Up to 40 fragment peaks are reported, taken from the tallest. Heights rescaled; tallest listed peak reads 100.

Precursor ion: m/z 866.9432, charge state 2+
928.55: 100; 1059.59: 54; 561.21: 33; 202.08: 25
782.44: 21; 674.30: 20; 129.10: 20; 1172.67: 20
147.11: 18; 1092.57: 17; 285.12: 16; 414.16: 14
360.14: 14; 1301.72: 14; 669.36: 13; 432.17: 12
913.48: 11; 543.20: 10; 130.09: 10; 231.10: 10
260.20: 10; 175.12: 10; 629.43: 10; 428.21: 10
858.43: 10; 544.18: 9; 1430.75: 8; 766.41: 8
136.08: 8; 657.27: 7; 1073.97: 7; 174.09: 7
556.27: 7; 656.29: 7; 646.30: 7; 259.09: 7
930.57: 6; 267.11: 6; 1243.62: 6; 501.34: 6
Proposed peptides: {"NSTEEIMPSDKQLIK": 0.99}
Modifications: none; Calculated mass: 1731.8713 Da; Error: +0.3 ppm; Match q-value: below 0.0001; Species: Mus musculus; Precursor neutral mass: 1731.872 Da; Residues whose order the peaks leave open: N1-S2, P8-D10, Q12-L13
Fragment ions:
y(8)	928.55
y(9)	1059.59
b(5)	561.21
b(2)	202.08
b(6)	674.30
y(1)-H2O	129.10
y(10)	1172.67
y(1)	147.11
b(3)-H2O	285.12
b(4)-H2O	414.16
int TEE	360.14
y(11)	1301.72
int PSDKQL	669.36
b(4)	432.17
b(5)-H2O	543.20
y(1)-NH3	130.09
int TE	231.10
y(2)	260.20
y(5)	629.43
int PSDK	428.21
prec-NH3^2	858.43
b(5)-NH3	544.18
y(12)	1430.75
y(13)^2	766.41
b(6)-NH3	657.27
a(2)	174.09
int PSDKQ	556.27
b(6)-H2O	656.29
a(6)	646.30
int EE	259.09
y(4)	501.34

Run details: Organism(s): Mus musculus. Experimental condition: material: nuclear extract; extract: GFP-trap immunoprecipitate. The digest was prepared with trypsin. Spectra from Q Exactive HF-X, fragmentation method HCD.